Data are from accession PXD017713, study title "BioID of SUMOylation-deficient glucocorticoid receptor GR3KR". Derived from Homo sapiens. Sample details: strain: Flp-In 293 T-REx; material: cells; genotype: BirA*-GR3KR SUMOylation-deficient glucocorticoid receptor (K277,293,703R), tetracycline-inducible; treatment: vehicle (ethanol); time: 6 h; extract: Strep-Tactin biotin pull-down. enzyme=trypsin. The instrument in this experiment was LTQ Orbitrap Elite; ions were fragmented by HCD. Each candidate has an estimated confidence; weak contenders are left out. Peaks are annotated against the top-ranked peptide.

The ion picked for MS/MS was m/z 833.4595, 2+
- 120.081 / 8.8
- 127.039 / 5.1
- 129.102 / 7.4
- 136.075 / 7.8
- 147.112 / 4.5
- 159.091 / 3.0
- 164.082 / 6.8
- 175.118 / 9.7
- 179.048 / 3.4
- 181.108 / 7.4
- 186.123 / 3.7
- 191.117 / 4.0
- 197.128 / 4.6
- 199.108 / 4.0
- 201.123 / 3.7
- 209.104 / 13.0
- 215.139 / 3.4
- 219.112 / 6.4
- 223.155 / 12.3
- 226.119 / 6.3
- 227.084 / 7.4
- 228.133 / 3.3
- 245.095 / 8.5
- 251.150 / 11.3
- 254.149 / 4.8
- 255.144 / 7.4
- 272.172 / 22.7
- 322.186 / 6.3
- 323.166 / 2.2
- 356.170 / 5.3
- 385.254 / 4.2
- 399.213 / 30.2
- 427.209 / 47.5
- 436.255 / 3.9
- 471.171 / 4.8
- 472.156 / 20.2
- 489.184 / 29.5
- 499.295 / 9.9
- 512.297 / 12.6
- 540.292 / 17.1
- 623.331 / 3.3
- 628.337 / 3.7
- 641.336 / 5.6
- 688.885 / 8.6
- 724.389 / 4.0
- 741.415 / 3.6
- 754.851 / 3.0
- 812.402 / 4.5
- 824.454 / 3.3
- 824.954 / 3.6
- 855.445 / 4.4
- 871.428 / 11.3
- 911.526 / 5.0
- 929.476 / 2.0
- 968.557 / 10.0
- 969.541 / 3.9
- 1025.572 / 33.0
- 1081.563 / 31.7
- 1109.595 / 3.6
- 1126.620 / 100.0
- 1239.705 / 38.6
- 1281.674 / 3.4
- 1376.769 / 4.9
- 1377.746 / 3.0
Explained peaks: 175.118 = y1, 272.172 = y2, 385.254 = y3, 499.295 = y4, 628.337 = y5, 741.415 = y6, 911.526 = y8, 968.557 = y9, 1025.572 = y10, 1126.620 = y11, 1239.705 = y12, 1376.769 = y13, 688.885 = y13²⁺, 219.112 = b2, 427.209 = b4, 540.292 = b5, 641.336 = b6, 812.402 = b9, 255.144 = y2-NH3, 724.389 = y6-NH3, 1109.595 = y11-NH3, 623.331 = b6-H2O, 191.117 = a2, 399.213 = a4, 512.297 = a5, 824.454 = prec-H2O²⁺, 824.954 = prec-NH3²⁺, 181.108 = internal-AH-CO, 197.128 = internal-IT-H2O, 209.104 = internal-AH, 215.139 = internal-IT, 223.155 = internal-HI-CO, 228.133 = internal-NI, 251.150 = internal-HI, 322.186 = internal-AHI, 356.170 = internal-FAH, 120.081 = imm F
Proposed peptide: AFAHITGGGLLENIPR
Reliability: confident
Modified residues: none
Error: +2.8 ppm
Cleavages seen: 14 of 15
Precursor neutral mass: 1664.904 Da
Residues whose order the peaks leave open: A1-F2